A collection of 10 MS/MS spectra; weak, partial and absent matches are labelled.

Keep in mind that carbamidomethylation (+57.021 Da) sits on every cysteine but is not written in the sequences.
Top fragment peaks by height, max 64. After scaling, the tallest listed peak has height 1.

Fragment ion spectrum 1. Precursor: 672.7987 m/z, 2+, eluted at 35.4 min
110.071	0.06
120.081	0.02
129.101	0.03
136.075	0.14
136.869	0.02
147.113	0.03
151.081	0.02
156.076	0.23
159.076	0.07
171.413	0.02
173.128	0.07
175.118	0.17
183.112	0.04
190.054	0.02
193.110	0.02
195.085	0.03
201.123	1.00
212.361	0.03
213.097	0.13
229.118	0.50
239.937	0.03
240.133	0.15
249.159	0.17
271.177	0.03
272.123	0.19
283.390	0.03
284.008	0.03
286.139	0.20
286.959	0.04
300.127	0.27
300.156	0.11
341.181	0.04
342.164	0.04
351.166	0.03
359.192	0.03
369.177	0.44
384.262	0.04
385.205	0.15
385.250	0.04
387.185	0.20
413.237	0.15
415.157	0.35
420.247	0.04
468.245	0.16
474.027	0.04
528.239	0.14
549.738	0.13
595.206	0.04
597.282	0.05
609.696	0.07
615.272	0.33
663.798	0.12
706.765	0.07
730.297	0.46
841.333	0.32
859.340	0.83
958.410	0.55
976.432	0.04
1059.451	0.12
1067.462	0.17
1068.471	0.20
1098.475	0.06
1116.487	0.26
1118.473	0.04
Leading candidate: DLGTVEDSIDSGH
Confidence: firm
Fragment matches:
110.071	0.06 imm H
120.081	0.02 n/a
129.101	0.03 n/a
136.075	0.14 n/a
136.869	0.02 n/a
147.113	0.03 n/a
151.081	0.02 n/a
156.076	0.23 y(1)
159.076	0.07 int GT
171.413	0.02 n/a
173.128	0.07 n/a
175.118	0.17 n/a
183.112	0.04 n/a
190.054	0.02 n/a
193.110	0.02 n/a
195.085	0.03 y(2)-H2O
201.123	1.00 a(2)
212.361	0.03 n/a
213.097	0.13 y(2)
229.118	0.50 b(2)
239.937	0.03 n/a
240.133	0.15 n/a
249.159	0.17 n/a
271.177	0.03 n/a
272.123	0.19 n/a
283.390	0.03 n/a
284.008	0.03 n/a
286.139	0.20 b(3)
286.959	0.04 n/a
300.127	0.27 y(3)
300.156	0.11 n/a
341.181	0.04 n/a
342.164	0.04 n/a
351.166	0.03 n/a
359.192	0.03 a(4)
369.177	0.44 b(4)-H2O
384.262	0.04 n/a
385.205	0.15 n/a
385.250	0.04 n/a
387.185	0.20 b(4)
413.237	0.15 n/a
415.157	0.35 y(4)
420.247	0.04 n/a
468.245	0.16 b(5)-H2O
474.027	0.04 n/a
528.239	0.14 y(5)
549.738	0.13 y(11)-H2O 2+
595.206	0.04 n/a
597.282	0.05 b(6)-H2O
609.696	0.07 n/a
615.272	0.33 y(6)
663.798	0.12 precursor-H2O 2+
706.765	0.07 n/a
730.297	0.46 y(7)
841.333	0.32 y(8)-H2O
859.340	0.83 y(8)
958.410	0.55 y(9)
976.432	0.04 n/a
1059.451	0.12 y(10)
1067.462	0.17 n/a
1068.471	0.20 n/a
1098.475	0.06 y(11)-H2O
1116.487	0.26 y(11)
1118.473	0.04 n/a

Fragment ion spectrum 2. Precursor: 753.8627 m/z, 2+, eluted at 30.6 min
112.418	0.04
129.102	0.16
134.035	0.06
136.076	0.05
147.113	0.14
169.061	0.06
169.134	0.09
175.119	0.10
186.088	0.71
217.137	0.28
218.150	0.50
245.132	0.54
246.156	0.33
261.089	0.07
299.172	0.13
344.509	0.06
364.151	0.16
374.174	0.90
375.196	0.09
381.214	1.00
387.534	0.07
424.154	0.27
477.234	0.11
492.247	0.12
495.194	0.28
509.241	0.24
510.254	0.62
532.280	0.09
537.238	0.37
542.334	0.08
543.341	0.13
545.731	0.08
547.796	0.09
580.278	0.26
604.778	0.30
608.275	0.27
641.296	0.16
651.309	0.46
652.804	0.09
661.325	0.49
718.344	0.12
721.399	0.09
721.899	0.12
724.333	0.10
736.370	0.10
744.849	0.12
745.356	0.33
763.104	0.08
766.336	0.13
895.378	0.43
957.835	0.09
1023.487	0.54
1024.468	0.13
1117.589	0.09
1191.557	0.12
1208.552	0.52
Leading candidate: ANIGQKEDFEEAR
Confidence: firm
Fragment matches:
112.418	0.04 n/a
129.102	0.16 n/a
134.035	0.06 n/a
136.076	0.05 n/a
147.113	0.14 n/a
169.061	0.06 b(2)-NH3
169.134	0.09 n/a
175.119	0.10 y(1)
186.088	0.71 b(2)
217.137	0.28 n/a
218.150	0.50 n/a
245.132	0.54 n/a
246.156	0.33 y(2)
261.089	0.07 n/a
299.172	0.13 b(3)
344.509	0.06 n/a
364.151	0.16 n/a
374.174	0.90 n/a
375.196	0.09 y(3)
381.214	1.00 n/a
387.534	0.07 n/a
424.154	0.27 n/a
477.234	0.11 n/a
492.247	0.12 n/a
495.194	0.28 n/a
509.241	0.24 n/a
510.254	0.62 n/a
532.280	0.09 n/a
537.238	0.37 n/a
542.334	0.08 n/a
543.341	0.13 n/a
545.731	0.08 n/a
547.796	0.09 n/a
580.278	0.26 n/a
604.778	0.30 y(10) 2+
608.275	0.27 n/a
641.296	0.16 n/a
651.309	0.46 y(5)
652.804	0.09 y(11)-NH3 2+
661.325	0.49 y(11) 2+
718.344	0.12 y(12) 2+
721.399	0.09 n/a
721.899	0.12 n/a
724.333	0.10 n/a
736.370	0.10 n/a
744.849	0.12 n/a
745.356	0.33 precursor-NH3 2+
763.104	0.08 n/a
766.336	0.13 y(6)
895.378	0.43 y(7)
957.835	0.09 n/a
1023.487	0.54 n/a
1024.468	0.13 n/a
1117.589	0.09 n/a
1191.557	0.12 n/a
1208.552	0.52 y(10)

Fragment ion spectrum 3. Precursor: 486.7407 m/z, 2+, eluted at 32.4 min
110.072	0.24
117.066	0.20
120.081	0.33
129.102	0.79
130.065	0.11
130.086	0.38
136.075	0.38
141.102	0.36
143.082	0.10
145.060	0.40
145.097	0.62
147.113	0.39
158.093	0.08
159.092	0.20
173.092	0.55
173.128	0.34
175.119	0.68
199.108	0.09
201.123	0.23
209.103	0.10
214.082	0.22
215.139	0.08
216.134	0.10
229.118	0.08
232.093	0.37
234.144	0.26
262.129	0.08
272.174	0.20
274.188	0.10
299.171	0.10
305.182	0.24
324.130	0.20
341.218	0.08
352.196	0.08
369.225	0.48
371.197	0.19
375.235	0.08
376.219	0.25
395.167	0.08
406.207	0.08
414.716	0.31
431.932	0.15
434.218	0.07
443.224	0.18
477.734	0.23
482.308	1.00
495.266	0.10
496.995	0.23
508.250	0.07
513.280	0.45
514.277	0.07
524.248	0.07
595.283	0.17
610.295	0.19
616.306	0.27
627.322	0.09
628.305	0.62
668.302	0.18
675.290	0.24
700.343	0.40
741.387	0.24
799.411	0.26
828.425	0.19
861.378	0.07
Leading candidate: SGSLN(deam)HAASK
Confidence: firm
Fragment matches:
110.072	0.24 imm H
117.066	0.20 a(2)
120.081	0.33 n/a
129.102	0.79 y(1)-H2O
130.065	0.11 n/a
130.086	0.38 y(1)-NH3
136.075	0.38 n/a
141.102	0.36 n/a
143.082	0.10 n/a
145.060	0.40 b(2)
145.097	0.62 n/a
147.113	0.39 y(1)
158.093	0.08 n/a
159.092	0.20 n/a
173.092	0.55 n/a
173.128	0.34 n/a
175.119	0.68 n/a
199.108	0.09 n/a
201.123	0.23 n/a
209.103	0.10 n/a
214.082	0.22 b(3)-H2O
215.139	0.08 n/a
216.134	0.10 y(2)-H2O
229.118	0.08 n/a
232.093	0.37 b(3)
234.144	0.26 y(2)
262.129	0.08 n/a
272.174	0.20 n/a
274.188	0.10 n/a
299.171	0.10 n/a
305.182	0.24 y(3)
324.130	0.20 int N(deam)HA
341.218	0.08 n/a
352.196	0.08 n/a
369.225	0.48 n/a
371.197	0.19 y(7) 2+
375.235	0.08 n/a
376.219	0.25 y(4)
395.167	0.08 int N(deam)HAA
406.207	0.08 n/a
414.716	0.31 y(8) 2+
431.932	0.15 n/a
434.218	0.07 y(9)-H2O 2+
443.224	0.18 y(9) 2+
477.734	0.23 precursor-H2O 2+
482.308	1.00 n/a
495.266	0.10 y(5)-H2O
496.995	0.23 n/a
508.250	0.07 n/a
513.280	0.45 y(5)
514.277	0.07 n/a
524.248	0.07 n/a
595.283	0.17 n/a
610.295	0.19 y(6)-H2O
616.306	0.27 n/a
627.322	0.09 n/a
628.305	0.62 y(6)
668.302	0.18 b(7)
675.290	0.24 n/a
700.343	0.40 n/a
741.387	0.24 y(7)
799.411	0.26 n/a
828.425	0.19 y(8)
861.378	0.07 n/a

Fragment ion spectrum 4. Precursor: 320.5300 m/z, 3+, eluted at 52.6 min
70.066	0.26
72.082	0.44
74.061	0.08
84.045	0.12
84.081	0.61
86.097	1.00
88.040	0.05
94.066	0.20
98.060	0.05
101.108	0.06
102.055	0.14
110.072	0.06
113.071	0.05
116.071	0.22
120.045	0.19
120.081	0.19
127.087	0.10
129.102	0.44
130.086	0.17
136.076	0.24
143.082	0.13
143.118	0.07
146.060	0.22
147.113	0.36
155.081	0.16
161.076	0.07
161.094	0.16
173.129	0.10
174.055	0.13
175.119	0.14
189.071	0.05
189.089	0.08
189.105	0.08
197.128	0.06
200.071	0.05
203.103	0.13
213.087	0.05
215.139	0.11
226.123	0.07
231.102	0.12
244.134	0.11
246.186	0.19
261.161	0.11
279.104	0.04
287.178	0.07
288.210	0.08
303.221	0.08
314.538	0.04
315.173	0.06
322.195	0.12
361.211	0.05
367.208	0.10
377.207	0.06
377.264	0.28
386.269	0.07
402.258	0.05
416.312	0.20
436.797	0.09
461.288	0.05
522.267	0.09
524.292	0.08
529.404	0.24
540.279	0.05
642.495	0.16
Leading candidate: STELLLGVK
Confidence: fair
Fragment matches:
70.066	0.26 n/a
72.082	0.44 imm V
74.061	0.08 y(1) 2+
84.045	0.12 imm E-H2O
84.081	0.61 imm K-NH3
86.097	1.00 imm L/I
88.040	0.05 n/a
94.066	0.20 n/a
98.060	0.05 n/a
101.108	0.06 imm K
102.055	0.14 imm E
110.072	0.06 n/a
113.071	0.05 n/a
116.071	0.22 n/a
120.045	0.19 n/a
120.081	0.19 n/a
127.087	0.10 n/a
129.102	0.44 y(1)-H2O
130.086	0.17 y(1)-NH3
136.076	0.24 n/a
143.082	0.13 n/a
143.118	0.07 n/a
146.060	0.22 n/a
147.113	0.36 y(1)
155.081	0.16 n/a
161.076	0.07 n/a
161.094	0.16 a(2)
173.129	0.10 n/a
174.055	0.13 n/a
175.119	0.14 n/a
189.071	0.05 n/a
189.089	0.08 b(2)
189.105	0.08 n/a
197.128	0.06 n/a
200.071	0.05 n/a
203.103	0.13 n/a
213.087	0.05 n/a
215.139	0.11 n/a
226.123	0.07 n/a
231.102	0.12 n/a
244.134	0.11 n/a
246.186	0.19 y(2)
261.161	0.11 n/a
279.104	0.04 n/a
287.178	0.07 n/a
288.210	0.08 n/a
303.221	0.08 n/a
314.538	0.04 n/a
315.173	0.06 n/a
322.195	0.12 n/a
361.211	0.05 n/a
367.208	0.10 n/a
377.207	0.06 n/a
377.264	0.28 n/a
386.269	0.07 n/a
402.258	0.05 n/a
416.312	0.20 n/a
436.797	0.09 n/a
461.288	0.05 n/a
522.267	0.09 n/a
524.292	0.08 n/a
529.404	0.24 n/a
540.279	0.05 n/a
642.495	0.16 n/a

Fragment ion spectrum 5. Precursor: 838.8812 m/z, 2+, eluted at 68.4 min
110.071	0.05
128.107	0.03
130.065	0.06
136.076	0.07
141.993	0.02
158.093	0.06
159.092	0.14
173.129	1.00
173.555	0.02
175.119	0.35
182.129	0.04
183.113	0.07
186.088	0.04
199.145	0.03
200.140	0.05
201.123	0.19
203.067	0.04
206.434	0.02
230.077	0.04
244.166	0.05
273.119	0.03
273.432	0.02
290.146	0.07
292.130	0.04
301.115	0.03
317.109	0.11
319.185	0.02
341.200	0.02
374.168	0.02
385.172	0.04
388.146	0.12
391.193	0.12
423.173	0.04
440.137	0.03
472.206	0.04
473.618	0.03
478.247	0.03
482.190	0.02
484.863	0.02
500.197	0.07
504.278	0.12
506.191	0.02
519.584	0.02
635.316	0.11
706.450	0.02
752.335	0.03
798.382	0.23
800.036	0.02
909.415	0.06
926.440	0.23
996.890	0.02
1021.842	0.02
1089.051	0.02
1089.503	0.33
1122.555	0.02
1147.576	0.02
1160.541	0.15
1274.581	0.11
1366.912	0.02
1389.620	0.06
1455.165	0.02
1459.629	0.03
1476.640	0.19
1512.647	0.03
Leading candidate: SISDNAYQYMLTDR
Confidence: firm
Fragment matches:
110.071	0.05 n/a
128.107	0.03 n/a
130.065	0.06 n/a
136.076	0.07 imm Y
141.993	0.02 n/a
158.093	0.06 y(1)-NH3
159.092	0.14 n/a
173.129	1.00 a(2)
173.555	0.02 n/a
175.119	0.35 y(1)
182.129	0.04 n/a
183.113	0.07 b(2)-H2O
186.088	0.04 int NA
199.145	0.03 n/a
200.140	0.05 n/a
201.123	0.19 b(2)
203.067	0.04 int SD
206.434	0.02 n/a
230.077	0.04 int DN
244.166	0.05 n/a
273.119	0.03 y(2)-NH3
273.432	0.02 n/a
290.146	0.07 y(2)
292.130	0.04 int YQ
301.115	0.03 int DNA
317.109	0.11 int SDN
319.185	0.02 n/a
341.200	0.02 n/a
374.168	0.02 y(3)-NH3
385.172	0.04 b(4)-H2O
388.146	0.12 int SDNA
391.193	0.12 y(3)
423.173	0.04 int QYM
440.137	0.03 n/a
472.206	0.04 n/a
473.618	0.03 n/a
478.247	0.03 n/a
482.190	0.02 n/a
484.863	0.02 n/a
500.197	0.07 b(5)-NH3
504.278	0.12 y(4)
506.191	0.02 n/a
519.584	0.02 n/a
635.316	0.11 y(5)
706.450	0.02 n/a
752.335	0.03 n/a
798.382	0.23 y(6)
800.036	0.02 n/a
909.415	0.06 y(7)-NH3
926.440	0.23 y(7)
996.890	0.02 n/a
1021.842	0.02 n/a
1089.051	0.02 n/a
1089.503	0.33 y(8)
1122.555	0.02 n/a
1147.576	0.02 n/a
1160.541	0.15 y(9)
1274.581	0.11 y(10)
1366.912	0.02 n/a
1389.620	0.06 y(11)
1455.165	0.02 n/a
1459.629	0.03 y(12)-NH3
1476.640	0.19 y(12)
1512.647	0.03 n/a

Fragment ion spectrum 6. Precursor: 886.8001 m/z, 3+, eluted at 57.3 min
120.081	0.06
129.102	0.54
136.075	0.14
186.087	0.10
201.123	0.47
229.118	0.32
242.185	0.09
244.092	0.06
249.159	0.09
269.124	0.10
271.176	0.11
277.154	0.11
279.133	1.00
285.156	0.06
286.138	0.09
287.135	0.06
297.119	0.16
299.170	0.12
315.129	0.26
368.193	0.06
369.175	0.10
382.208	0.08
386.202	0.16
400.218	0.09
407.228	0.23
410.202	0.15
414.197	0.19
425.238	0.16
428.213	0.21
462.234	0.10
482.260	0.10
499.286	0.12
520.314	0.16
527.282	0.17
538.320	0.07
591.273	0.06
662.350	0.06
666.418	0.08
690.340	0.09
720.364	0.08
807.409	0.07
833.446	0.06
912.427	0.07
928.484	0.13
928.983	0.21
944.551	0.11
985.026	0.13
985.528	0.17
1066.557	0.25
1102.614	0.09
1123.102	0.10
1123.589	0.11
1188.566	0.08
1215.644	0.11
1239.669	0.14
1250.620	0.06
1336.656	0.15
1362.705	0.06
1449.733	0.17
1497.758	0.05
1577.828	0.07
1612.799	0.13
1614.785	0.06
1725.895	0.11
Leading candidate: VEGGAIYLSGIDMIHGTPVLDIKPY
Confidence: firm
Fragment matches:
120.081	0.06 n/a
129.102	0.54 n/a
136.075	0.14 imm Y
186.087	0.10 int GGA
201.123	0.47 a(2)
229.118	0.32 b(2)
242.185	0.09 int IK
244.092	0.06 int EGG
249.159	0.09 int IY-CO
269.124	0.10 n/a
271.176	0.11 n/a
277.154	0.11 int IY
279.133	1.00 y(2)
285.156	0.06 n/a
286.138	0.09 b(3)
287.135	0.06 n/a
297.119	0.16 n/a
299.170	0.12 int GGAI
315.129	0.26 int EGGA
368.193	0.06 n/a
369.175	0.10 n/a
382.208	0.08 n/a
386.202	0.16 a(5)
400.218	0.09 n/a
407.228	0.23 y(3)
410.202	0.15 n/a
414.197	0.19 b(5)
425.238	0.16 int PVLD
428.213	0.21 n/a
462.234	0.10 n/a
482.260	0.10 n/a
499.286	0.12 a(6)
520.314	0.16 y(4)
527.282	0.17 b(6)
538.320	0.07 int PVLDI
591.273	0.06 n/a
662.350	0.06 a(7)
666.418	0.08 int PVLDIK
690.340	0.09 b(7)
720.364	0.08 n/a
807.409	0.07 b(16) 2+
833.446	0.06 n/a
912.427	0.07 n/a
928.484	0.13 y(17) 2+
928.983	0.21 y(17) 2+ isotope
944.551	0.11 y(8)
985.026	0.13 y(18) 2+
985.528	0.17 y(18) 2+ isotope
1066.557	0.25 y(19) 2+
1102.614	0.09 y(10)
1123.102	0.10 y(20) 2+
1123.589	0.11 n/a
1188.566	0.08 n/a
1215.644	0.11 y(23) 2+
1239.669	0.14 y(11)
1250.620	0.06 n/a
1336.656	0.15 n/a
1362.705	0.06 n/a
1449.733	0.17 n/a
1497.758	0.05 n/a
1577.828	0.07 n/a
1612.799	0.13 n/a
1614.785	0.06 n/a
1725.895	0.11 n/a

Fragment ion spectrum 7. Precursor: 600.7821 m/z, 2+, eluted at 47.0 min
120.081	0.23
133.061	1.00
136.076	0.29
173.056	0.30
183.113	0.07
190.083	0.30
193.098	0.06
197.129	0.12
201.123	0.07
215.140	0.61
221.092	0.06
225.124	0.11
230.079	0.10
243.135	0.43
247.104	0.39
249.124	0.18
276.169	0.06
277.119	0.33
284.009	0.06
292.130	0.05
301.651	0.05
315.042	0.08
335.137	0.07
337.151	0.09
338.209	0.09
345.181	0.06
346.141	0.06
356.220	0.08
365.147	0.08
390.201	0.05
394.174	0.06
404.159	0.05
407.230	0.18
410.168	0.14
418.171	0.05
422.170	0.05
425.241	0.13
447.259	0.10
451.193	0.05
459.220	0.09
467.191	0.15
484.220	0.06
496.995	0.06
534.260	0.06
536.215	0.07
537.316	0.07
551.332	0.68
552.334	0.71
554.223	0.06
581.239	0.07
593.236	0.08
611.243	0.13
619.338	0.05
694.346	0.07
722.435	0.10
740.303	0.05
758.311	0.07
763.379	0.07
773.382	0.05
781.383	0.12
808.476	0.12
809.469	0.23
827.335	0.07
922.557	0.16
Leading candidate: EIISFGSGYGGN
Confidence: firm
Fragment matches:
120.081	0.23 imm F
133.061	1.00 y(1)
136.076	0.29 imm Y
173.056	0.30 y(2)-NH3
183.113	0.07 int IS-H2O
190.083	0.30 y(2)
193.098	0.06 int GY-CO
197.129	0.12 n/a
201.123	0.07 int IS
215.140	0.61 a(2)
221.092	0.06 int GY
225.124	0.11 b(2)-H2O
230.079	0.10 y(3)-NH3
243.135	0.43 b(2)
247.104	0.39 y(3)
249.124	0.18 n/a
276.169	0.06 n/a
277.119	0.33 n/a
284.009	0.06 n/a
292.130	0.05 int SFG
301.651	0.05 n/a
315.042	0.08 n/a
335.137	0.07 int GYGG
337.151	0.09 n/a
338.209	0.09 b(3)-H2O
345.181	0.06 n/a
346.141	0.06 n/a
356.220	0.08 b(3)
365.147	0.08 int GSGY
390.201	0.05 n/a
394.174	0.06 n/a
404.159	0.05 n/a
407.230	0.18 n/a
410.168	0.14 y(4)
418.171	0.05 n/a
422.170	0.05 n/a
425.241	0.13 b(4)-H2O
447.259	0.10 n/a
451.193	0.05 n/a
459.220	0.09 n/a
467.191	0.15 y(5)
484.220	0.06 n/a
496.995	0.06 n/a
534.260	0.06 n/a
536.215	0.07 y(6)-H2O
537.316	0.07 n/a
551.332	0.68 n/a
552.334	0.71 n/a
554.223	0.06 y(6)
581.239	0.07 n/a
593.236	0.08 y(7)-H2O
611.243	0.13 y(7)
619.338	0.05 n/a
694.346	0.07 n/a
722.435	0.10 n/a
740.303	0.05 y(8)-H2O
758.311	0.07 y(8)
763.379	0.07 n/a
773.382	0.05 b(8)-H2O
781.383	0.12 n/a
808.476	0.12 n/a
809.469	0.23 n/a
827.335	0.07 y(9)-H2O
922.557	0.16 n/a

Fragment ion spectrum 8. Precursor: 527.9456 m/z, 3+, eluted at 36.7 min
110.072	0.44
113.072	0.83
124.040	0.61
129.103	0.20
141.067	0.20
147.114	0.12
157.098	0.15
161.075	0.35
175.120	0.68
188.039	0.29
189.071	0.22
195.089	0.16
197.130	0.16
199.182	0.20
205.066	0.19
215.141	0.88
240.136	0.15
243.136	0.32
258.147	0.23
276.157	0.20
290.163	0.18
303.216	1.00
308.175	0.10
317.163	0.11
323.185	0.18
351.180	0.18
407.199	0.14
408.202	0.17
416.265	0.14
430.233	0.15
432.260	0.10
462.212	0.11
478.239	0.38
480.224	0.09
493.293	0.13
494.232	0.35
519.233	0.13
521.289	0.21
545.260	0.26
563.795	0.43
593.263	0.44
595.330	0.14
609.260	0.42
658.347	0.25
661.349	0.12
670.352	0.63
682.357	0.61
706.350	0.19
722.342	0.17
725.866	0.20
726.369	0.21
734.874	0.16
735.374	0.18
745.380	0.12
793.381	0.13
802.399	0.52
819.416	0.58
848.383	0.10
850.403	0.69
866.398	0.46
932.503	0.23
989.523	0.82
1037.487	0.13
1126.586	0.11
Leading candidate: IEGGVHGLHSYEKR
Confidence: firm
Fragment matches:
110.072	0.44 imm H
113.072	0.83 n/a
124.040	0.61 n/a
129.103	0.20 int GV-CO
141.067	0.20 n/a
147.114	0.12 n/a
157.098	0.15 int GV
161.075	0.35 n/a
175.120	0.68 y(1)
188.039	0.29 n/a
189.071	0.22 n/a
195.089	0.16 int HG
197.130	0.16 n/a
199.182	0.20 n/a
205.066	0.19 n/a
215.141	0.88 a(2)
240.136	0.15 int EK-H2O
243.136	0.32 b(2)
258.147	0.23 int EK
276.157	0.20 n/a
290.163	0.18 n/a
303.216	1.00 y(2)
308.175	0.10 int HGL
317.163	0.11 n/a
323.185	0.18 n/a
351.180	0.18 int GGVH
407.199	0.14 n/a
408.202	0.17 n/a
416.265	0.14 n/a
430.233	0.15 n/a
432.260	0.10 y(3)
462.212	0.11 n/a
478.239	0.38 n/a
480.224	0.09 n/a
493.293	0.13 n/a
494.232	0.35 n/a
519.233	0.13 n/a
521.289	0.21 n/a
545.260	0.26 n/a
563.795	0.43 y(9) 2+
593.263	0.44 n/a
595.330	0.14 y(4)
609.260	0.42 n/a
658.347	0.25 n/a
661.349	0.12 y(12)-H2O 2+
670.352	0.63 y(12) 2+
682.357	0.61 y(5)
706.350	0.19 n/a
722.342	0.17 n/a
725.866	0.20 y(13)-H2O 2+
726.369	0.21 y(13)-H2O 2+ isotope
734.874	0.16 y(13) 2+
735.374	0.18 y(13) 2+ isotope
745.380	0.12 n/a
793.381	0.13 n/a
802.399	0.52 n/a
819.416	0.58 y(6)
848.383	0.10 n/a
850.403	0.69 n/a
866.398	0.46 n/a
932.503	0.23 y(7)
989.523	0.82 y(8)
1037.487	0.13 n/a
1126.586	0.11 y(9)

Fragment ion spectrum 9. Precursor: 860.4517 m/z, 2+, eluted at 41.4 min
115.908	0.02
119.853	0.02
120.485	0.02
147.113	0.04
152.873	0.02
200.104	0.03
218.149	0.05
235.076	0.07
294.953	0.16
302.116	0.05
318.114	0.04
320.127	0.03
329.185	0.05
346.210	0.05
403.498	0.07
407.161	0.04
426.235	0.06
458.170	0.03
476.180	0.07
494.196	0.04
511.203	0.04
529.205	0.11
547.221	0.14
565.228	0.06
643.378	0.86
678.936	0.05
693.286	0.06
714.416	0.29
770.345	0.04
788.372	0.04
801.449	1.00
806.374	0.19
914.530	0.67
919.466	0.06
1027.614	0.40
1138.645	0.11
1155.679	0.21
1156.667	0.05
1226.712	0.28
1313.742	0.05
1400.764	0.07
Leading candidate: ATM(ox)SSAQLISAPSLQAK
Confidence: firm
Fragment matches:
115.908	0.02 n/a
119.853	0.02 n/a
120.485	0.02 n/a
147.113	0.04 y(1)
152.873	0.02 n/a
200.104	0.03 int AQ
218.149	0.05 y(2)
235.076	0.07 int M(ox)S
294.953	0.16 n/a
302.116	0.05 b(3)-H2O
318.114	0.04 n/a
320.127	0.03 b(3)
329.185	0.05 y(3)-NH3
346.210	0.05 y(3)
403.498	0.07 n/a
407.161	0.04 b(4)
426.235	0.06 int PSLQ
458.170	0.03 n/a
476.180	0.07 b(5)-H2O
494.196	0.04 b(5)
511.203	0.04 n/a
529.205	0.11 n/a
547.221	0.14 b(6)-H2O
565.228	0.06 b(6)
643.378	0.86 y(6)
678.936	0.05 n/a
693.286	0.06 b(7)
714.416	0.29 y(7)
770.345	0.04 n/a
788.372	0.04 b(8)-H2O
801.449	1.00 y(8)
806.374	0.19 b(8)
914.530	0.67 y(9)
919.466	0.06 b(9)
1027.614	0.40 y(10)
1138.645	0.11 y(11)-NH3
1155.679	0.21 y(11)
1156.667	0.05 n/a
1226.712	0.28 y(12)
1313.742	0.05 y(13)
1400.764	0.07 y(14)

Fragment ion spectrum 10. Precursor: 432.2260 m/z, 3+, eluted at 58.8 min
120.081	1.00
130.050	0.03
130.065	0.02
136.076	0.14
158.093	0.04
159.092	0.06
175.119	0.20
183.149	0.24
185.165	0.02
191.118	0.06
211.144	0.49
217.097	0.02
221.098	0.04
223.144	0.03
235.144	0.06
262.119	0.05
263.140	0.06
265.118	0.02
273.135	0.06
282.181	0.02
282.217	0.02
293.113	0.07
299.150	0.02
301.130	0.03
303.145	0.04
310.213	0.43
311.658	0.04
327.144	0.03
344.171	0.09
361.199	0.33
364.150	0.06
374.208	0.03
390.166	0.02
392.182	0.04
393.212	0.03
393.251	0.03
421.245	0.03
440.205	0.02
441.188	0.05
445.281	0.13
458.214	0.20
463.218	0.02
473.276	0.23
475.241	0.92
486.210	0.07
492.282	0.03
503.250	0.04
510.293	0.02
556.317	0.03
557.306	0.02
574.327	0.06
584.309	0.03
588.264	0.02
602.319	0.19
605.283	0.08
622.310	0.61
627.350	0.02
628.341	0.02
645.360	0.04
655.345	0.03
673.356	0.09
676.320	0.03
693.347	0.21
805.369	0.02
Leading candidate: PLVYEAFNWR
Confidence: firm
Fragment matches:
120.081	1.00 imm F
130.050	0.03 n/a
130.065	0.02 n/a
136.076	0.14 imm Y
158.093	0.04 y(1)-NH3
159.092	0.06 imm W
175.119	0.20 y(1)
183.149	0.24 a(2)
185.165	0.02 n/a
191.118	0.06 n/a
211.144	0.49 b(2)
217.097	0.02 n/a
221.098	0.04 n/a
223.144	0.03 n/a
235.144	0.06 int VY-CO
262.119	0.05 int FN
263.140	0.06 int VY
265.118	0.02 int YE-CO
273.135	0.06 int NW-CO
282.181	0.02 n/a
282.217	0.02 a(3)
293.113	0.07 int YE
299.150	0.02 n/a
301.130	0.03 int NW
303.145	0.04 y(4)-NH3 2+
310.213	0.43 b(3)
311.658	0.04 y(4) 2+
327.144	0.03 n/a
344.171	0.09 y(2)-NH3
361.199	0.33 y(2)
364.150	0.06 int YEA
374.208	0.03 n/a
390.166	0.02 n/a
392.182	0.04 int VYE
393.212	0.03 n/a
393.251	0.03 n/a
421.245	0.03 n/a
440.205	0.02 n/a
441.188	0.05 n/a
445.281	0.13 a(4)
458.214	0.20 y(3)-NH3
463.218	0.02 int VYEA
473.276	0.23 b(4)
475.241	0.92 y(3)
486.210	0.07 n/a
492.282	0.03 n/a
503.250	0.04 n/a
510.293	0.02 n/a
556.317	0.03 n/a
557.306	0.02 n/a
574.327	0.06 a(5)
584.309	0.03 b(5)-H2O
588.264	0.02 n/a
602.319	0.19 b(5)
605.283	0.08 y(4)-NH3
622.310	0.61 y(4)
627.350	0.02 n/a
628.341	0.02 n/a
645.360	0.04 a(6)
655.345	0.03 b(6)-H2O
673.356	0.09 b(6)
676.320	0.03 y(5)-NH3
693.347	0.21 y(5)
805.369	0.02 y(6)-NH3

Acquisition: Species: Homo sapiens. MS/MS fragmentation: HCD.